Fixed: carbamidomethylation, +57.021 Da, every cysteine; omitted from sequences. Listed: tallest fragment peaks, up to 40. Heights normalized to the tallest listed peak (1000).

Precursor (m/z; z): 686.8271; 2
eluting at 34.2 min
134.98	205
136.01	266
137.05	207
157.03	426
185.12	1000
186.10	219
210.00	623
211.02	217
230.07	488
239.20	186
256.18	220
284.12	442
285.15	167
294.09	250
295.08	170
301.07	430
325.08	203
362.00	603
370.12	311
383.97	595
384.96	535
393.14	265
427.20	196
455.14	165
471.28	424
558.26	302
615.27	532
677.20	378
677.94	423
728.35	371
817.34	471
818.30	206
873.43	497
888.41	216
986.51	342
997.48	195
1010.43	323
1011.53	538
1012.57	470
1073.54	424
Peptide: IAANDAPDFDSTK(+8.01)
Estimated probability: 0.90
Alternatives: none close
Mass error: -0.1 ppm | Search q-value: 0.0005 | Species: Saccharomyces cerevisiae | Neutral mass: 1371.640 Da
Fragment annotation:
134.98	205 unassigned
136.01	266 unassigned
137.05	207 unassigned
157.03	426 a(2)
185.12	1000 b(2)
186.10	219 unassigned
210.00	623 unassigned
211.02	217 unassigned
230.07	488 unassigned
239.20	186 y(2)-NH3 or b(3)-NH3
256.18	220 y(2) or b(3)
284.12	442 unassigned
285.15	167 unassigned
294.09	250 unassigned
295.08	170 unassigned
301.07	430 unassigned
325.08	203 y(3)-H2O
362.00	603 unassigned
370.12	311 b(4)
383.97	595 unassigned
384.96	535 unassigned
393.14	265 unassigned
427.20	196 unassigned
455.14	165 unassigned
471.28	424 unassigned
558.26	302 unassigned
615.27	532 unassigned
677.20	378 unassigned
677.94	423 p-H2O²⁺
728.35	371 unassigned
817.34	471 y(7)
818.30	206 y(7) iso1
873.43	497 unassigned
888.41	216 y(8)
986.51	342 unassigned
997.48	195 unassigned
1010.43	323 unassigned
1011.53	538 unassigned
1012.57	470 unassigned
1073.54	424 unassigned

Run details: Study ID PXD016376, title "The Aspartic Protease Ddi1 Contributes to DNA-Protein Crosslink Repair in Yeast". The sample under study is from Saccharomyces cerevisiae. Conditions of this sample: material: chromatin fraction. Peptides were produced with trypsin as the protease. Data were collected with HCD fragmentation on Orbitrap Fusion. MS2 resolution: low (0.5 m/z tolerance).